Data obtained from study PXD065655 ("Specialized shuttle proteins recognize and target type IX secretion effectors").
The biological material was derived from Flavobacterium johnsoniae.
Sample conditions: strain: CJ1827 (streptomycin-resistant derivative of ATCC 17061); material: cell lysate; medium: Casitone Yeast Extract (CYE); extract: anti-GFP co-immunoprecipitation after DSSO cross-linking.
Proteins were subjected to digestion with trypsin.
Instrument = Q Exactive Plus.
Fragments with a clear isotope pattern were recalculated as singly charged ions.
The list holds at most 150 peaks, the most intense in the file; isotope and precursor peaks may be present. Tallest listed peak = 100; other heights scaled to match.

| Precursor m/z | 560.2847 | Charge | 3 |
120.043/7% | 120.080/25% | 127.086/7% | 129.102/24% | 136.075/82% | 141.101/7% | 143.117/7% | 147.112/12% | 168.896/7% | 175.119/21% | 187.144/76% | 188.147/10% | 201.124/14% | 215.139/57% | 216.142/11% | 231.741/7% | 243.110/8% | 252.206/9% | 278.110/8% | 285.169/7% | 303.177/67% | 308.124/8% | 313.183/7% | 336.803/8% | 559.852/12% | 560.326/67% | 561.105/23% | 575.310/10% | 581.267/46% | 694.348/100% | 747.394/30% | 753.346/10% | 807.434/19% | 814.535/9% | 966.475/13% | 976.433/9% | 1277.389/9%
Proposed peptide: TLGENQQTIIYDQR (probable)
PTMs: none | Molecular formula: C71H115N21O26 | Error: +0.0 ppm | Share of listed intensity explained: 60% | Cleavages seen: 6 of 13 | Protein's organism: Flavobacterium johnsoniae | Neutral mass: 1677.832 Da
Fragment matches: y1 = 175.119 | y2 = 303.177 | y4 = 581.267 | y5 = 694.348 | y6 = 807.434 | b2 = 215.139 | y2-18 = 285.169 | b7-18 = 753.346 | a2 = 187.144 | int(NQ) = 243.110 | immonium Y = 136.075 | a2 13C = 188.147 | b2 13C = 216.142